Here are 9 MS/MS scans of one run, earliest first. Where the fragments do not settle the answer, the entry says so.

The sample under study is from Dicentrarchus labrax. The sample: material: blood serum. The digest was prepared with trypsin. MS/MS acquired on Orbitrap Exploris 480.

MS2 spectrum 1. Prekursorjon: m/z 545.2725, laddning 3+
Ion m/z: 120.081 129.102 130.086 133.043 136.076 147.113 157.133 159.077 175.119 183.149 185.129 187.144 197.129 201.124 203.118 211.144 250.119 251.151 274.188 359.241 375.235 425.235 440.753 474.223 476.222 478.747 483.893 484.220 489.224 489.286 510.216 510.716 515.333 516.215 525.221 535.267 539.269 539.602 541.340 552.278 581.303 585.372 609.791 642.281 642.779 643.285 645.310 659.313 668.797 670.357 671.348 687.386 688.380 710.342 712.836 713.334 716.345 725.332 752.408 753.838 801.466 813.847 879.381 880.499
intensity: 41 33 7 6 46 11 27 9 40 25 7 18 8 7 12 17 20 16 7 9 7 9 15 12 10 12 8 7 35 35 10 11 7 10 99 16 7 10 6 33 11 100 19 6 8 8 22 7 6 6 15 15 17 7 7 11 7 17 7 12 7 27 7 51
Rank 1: AILHNYSPDPITVR, carrying a calcium ion in place of two protons (+37.947 Da) at an undetermined site
Match confidence: toss-up
Alternative assignments: none close
Ions assigned:
y5	585.372
b9^2	525.221
immonium Y	136.076
y1	175.119
a2	157.133
prec-NH3^3	539.602
b9-H2O^2	516.215
b2	185.129
prec-H2O^3	539.269
y3	375.235
y2	274.188
y12-H2O^2	716.345
y11^2	668.797

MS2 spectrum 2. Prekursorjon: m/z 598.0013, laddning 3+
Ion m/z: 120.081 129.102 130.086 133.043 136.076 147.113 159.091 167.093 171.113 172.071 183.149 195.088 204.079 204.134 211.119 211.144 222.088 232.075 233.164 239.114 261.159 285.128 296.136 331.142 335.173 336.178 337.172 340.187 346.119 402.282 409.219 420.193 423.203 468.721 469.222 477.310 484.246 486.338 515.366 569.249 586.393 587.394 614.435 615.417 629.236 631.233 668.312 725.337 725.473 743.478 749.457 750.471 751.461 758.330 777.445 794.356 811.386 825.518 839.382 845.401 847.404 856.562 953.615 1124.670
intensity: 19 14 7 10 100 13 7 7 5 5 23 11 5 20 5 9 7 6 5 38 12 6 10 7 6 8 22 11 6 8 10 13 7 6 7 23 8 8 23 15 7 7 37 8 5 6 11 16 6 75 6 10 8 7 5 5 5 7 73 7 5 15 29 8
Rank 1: THGIC[Carbamidomethyl]VGNPLEVIVRK
Match confidence: likely
Alternative assignments: none close
Ions assigned:
y6	743.478
b8	839.382
b2	239.114
y5	614.435
y8	953.615
y8^2	477.310
internal PL-CO	183.149
y4	515.366
b7	725.337
b5	569.249
y7	856.562
y1-H2O	129.102
b8^2	420.193
y1	147.113
internal HG	195.088
b6	668.312
internal PLE	340.187
immonium C(cam)	133.043
b4	409.219
b3	296.136
internal PL	211.144
y3	402.282
y10	1124.670
y1-NH3	130.086
b9^2+i	469.222
internal HG-CO	167.093
internal GIC[Carbamidomethyl]	331.142
y6-H2O	725.473
b9^2	468.721
b5^2	285.128
a2	211.119
y14^2	777.445
internal GN	172.071
a8	811.386
internal GI	171.113

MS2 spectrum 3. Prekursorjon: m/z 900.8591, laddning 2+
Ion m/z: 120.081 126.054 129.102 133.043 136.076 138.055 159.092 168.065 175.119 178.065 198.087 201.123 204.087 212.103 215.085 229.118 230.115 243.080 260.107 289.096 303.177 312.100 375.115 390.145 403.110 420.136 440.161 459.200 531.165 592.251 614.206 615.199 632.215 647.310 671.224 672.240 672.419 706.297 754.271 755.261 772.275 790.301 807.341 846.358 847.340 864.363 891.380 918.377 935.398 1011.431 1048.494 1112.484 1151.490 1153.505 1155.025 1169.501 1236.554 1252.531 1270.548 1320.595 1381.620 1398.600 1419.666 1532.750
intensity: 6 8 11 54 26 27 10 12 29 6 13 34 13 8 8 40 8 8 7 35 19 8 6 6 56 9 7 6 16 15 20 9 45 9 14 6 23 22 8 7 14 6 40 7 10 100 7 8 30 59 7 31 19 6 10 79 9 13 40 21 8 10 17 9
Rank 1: C[Pyro-carbamidomethyl]VC[Carbamidomethyl]QTGTFGTNC[Carbamidomethyl]EQR
Match confidence: likely
Alternative assignments: none close
Ions assigned:
y7	864.363
y10	1169.501
y8	1011.431
b3	403.110
immonium C(cam)	133.043
b5	632.215
y6	807.341
y11	1270.548
internal C[Carbamidomethyl]Q	289.096
y9	1112.484
y1	175.119
y5	706.297
b5-H2O	614.206
y2	303.177
y10-H2O	1151.490
b4	531.165
y4	592.251
b7-H2O	772.275
b6-H2O	671.224
y11-H2O	1252.531
y7-NH3	847.340
y12	1398.600
internal QT	230.115
b2	243.080
a2	215.085
internal QT-H2O	212.103
y7-H2O	846.358
internal VC[Carbamidomethyl]	260.107
immonium F	120.081
internal C[Carbamidomethyl]QT	390.145
a3	375.115

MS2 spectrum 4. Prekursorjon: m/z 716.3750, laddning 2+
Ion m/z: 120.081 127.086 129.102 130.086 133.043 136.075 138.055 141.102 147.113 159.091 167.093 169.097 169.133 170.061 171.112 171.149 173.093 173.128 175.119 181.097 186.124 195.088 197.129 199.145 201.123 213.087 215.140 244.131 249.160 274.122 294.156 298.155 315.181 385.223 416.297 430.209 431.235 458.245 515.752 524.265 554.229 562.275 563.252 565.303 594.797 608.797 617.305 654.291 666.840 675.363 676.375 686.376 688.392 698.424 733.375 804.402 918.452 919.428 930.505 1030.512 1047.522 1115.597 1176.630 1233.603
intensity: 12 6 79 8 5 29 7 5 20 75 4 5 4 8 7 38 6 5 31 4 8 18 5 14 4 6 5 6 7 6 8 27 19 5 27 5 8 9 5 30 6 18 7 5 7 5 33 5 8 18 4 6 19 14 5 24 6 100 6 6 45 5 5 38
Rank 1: VVWKDEIMNAAR
Match confidence: near certain
Alternative assignments: none close
Ions assigned:
y8	919.428
immonium W	159.091
y9	1047.522
y10	1233.603
a2	171.149
y10^2	617.305
y1	175.119
y9^2	524.265
y7	804.402
internal WK	315.181
y5	562.275
y6	675.363
b2	199.145
y11^2	666.840
y4	431.235
internal KD	244.131
y9-NH3^2	515.752
y10-NH3^2	608.797
b3	385.223
internal WKD	430.209

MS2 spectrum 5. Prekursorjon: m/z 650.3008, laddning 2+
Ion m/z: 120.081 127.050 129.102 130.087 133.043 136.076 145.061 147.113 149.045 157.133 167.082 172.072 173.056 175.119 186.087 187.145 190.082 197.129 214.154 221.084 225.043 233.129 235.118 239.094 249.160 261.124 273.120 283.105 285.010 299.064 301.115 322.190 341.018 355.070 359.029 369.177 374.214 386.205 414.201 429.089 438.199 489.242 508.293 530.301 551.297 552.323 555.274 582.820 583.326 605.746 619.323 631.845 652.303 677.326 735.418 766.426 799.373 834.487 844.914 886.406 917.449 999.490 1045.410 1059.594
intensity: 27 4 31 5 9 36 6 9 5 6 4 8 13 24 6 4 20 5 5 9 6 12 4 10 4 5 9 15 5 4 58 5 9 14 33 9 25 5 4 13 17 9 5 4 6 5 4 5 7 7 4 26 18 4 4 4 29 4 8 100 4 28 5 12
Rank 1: N[Deamidated]GQISFYDAGAR
Match confidence: very likely
Alternative assignments: none close
Ions assigned:
y8	886.406
b3	301.115
immonium Y	136.076
y7	799.373
y9	999.490
immonium F	120.081
y4	374.214
y1	175.119
y6	652.303
b3-H2O	283.105
b2	173.056
y5	489.242
a3	273.120
a2	145.061
internal GQ	186.087
a4	386.205
b4	414.201
y10-H2O^2	555.274

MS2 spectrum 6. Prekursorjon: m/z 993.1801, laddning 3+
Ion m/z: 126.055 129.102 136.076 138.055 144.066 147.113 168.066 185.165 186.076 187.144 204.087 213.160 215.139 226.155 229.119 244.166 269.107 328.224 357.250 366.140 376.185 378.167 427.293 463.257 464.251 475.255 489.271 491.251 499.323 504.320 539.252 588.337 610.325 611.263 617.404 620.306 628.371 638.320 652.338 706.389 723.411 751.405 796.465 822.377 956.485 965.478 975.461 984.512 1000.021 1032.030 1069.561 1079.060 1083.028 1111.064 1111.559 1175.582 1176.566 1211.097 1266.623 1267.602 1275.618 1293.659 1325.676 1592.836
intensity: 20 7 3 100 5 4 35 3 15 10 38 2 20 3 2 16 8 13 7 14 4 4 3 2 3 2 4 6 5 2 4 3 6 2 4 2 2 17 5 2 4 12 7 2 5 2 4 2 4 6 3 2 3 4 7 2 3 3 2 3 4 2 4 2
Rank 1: TLLVEAEGTPQM[Oxidation]VSHNALLC[Carbamidomethyl]PAEGPVVK with an M+1 precursor
Match confidence: very likely
Alternative assignments: none close
Ions assigned:
b2	215.139
b3	328.224
a2	187.144
y8	796.465
y1-H2O	129.102
y21^2+i	1111.559
y19^2	1032.030
y5	499.323
y9	956.485
y24^2	1275.618
y21^2	1111.064
y19-CH4SO^2	1000.021
y1	147.113
y23^2	1211.097
y10	1069.561
b4	427.293
y22^2	1175.582
y24-H2O^2	1266.623
y6	628.371
y21-CH4SO^2	1079.060

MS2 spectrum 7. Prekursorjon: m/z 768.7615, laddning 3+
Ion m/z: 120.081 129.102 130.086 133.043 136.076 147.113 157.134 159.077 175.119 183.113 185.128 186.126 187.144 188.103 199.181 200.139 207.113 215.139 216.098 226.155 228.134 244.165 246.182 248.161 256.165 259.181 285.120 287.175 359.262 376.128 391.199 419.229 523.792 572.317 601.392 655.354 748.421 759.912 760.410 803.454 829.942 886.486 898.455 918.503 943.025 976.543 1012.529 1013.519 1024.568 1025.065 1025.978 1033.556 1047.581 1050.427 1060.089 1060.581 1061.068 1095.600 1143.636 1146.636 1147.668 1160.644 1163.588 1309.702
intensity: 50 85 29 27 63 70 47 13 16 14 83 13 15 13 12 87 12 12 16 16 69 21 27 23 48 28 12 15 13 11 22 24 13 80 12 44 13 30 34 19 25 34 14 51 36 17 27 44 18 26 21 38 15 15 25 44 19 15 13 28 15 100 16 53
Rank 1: LAAYLILMRDPKDSDIEIVK with an M+1 precursor
Match confidence: near certain
Alternative assignments: none close
Ions assigned:
b10	1160.644
y1-H2O	129.102
b2	185.128
y10^2	572.317
y1	147.113
immonium Y	136.076
b3	256.165
a2	157.134
y16^2	943.025
y15^2	886.486
y1-NH3	130.086
y2	246.182
y17^2+i	1025.065
y18^2	1060.089
y14^2	829.942
b4	419.229
y7	803.454
y17^2	1024.568
internal PK	226.155
y19^2	1095.600
y9^2	523.792
y3	359.262
y10	1143.636
y5	601.392

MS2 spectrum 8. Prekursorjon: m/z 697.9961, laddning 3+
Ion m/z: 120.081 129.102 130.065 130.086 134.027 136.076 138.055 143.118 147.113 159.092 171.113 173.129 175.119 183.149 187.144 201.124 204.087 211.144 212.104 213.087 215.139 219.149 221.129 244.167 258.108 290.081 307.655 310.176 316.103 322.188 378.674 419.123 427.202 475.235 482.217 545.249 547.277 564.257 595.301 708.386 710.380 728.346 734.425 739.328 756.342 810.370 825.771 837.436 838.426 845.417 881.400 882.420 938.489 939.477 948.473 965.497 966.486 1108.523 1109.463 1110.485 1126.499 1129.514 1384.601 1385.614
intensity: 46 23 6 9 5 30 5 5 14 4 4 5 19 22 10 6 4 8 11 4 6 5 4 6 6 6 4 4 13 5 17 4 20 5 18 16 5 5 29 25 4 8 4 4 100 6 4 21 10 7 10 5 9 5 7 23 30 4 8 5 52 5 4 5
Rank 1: DRWSPNPLC[Carbamidomethyl]Q[Deamidated]EIIC[Carbamidomethyl]FR
Match confidence: near certain
Alternative assignments: none close
Ions assigned:
b6	756.342
b9	1126.499
immonium F	120.081
b8	966.486
y4	595.301
y5	708.386
internal PL-CO	183.149
y6	837.436
b7^2	427.202
y1	175.119
y3	482.217
b6^2	378.674
b4	545.249
internal PN	212.104
a8	938.489
internal PL	211.144
a6	728.346
b8-H2O	948.473
internal C[Carbamidomethyl]Q[Deamidated]	290.081
b11+i	1385.614
y2	322.188
b8-NH3^2	475.235
b6-NH3	739.328
immonium W	159.092
b11	1384.601
internal C[Carbamidomethyl]Q[Deamidated]E	419.123

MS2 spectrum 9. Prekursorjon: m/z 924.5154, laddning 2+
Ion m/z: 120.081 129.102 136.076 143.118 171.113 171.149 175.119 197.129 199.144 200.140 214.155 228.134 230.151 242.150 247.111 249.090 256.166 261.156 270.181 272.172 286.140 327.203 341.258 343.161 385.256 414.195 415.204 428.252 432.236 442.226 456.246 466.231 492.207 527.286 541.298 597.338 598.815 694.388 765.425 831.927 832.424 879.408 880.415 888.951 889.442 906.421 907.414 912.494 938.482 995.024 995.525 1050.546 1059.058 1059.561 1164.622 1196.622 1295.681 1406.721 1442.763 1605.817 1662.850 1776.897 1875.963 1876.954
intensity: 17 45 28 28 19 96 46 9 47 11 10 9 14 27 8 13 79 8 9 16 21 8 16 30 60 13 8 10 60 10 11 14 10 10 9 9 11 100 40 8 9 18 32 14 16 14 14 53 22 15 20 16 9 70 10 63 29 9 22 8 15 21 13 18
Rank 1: AKLQEIFEAIAASITKN with an M+1 precursor
Match confidence: long shot
Alternative assignments: VQRHSSELLVRDRPR (long shot)
More than one peptide fits the precursor and some of the fragments.
Ions assigned for the leading candidate:
immonium F	120.081
b2	200.140
y11	1164.622
y2	261.156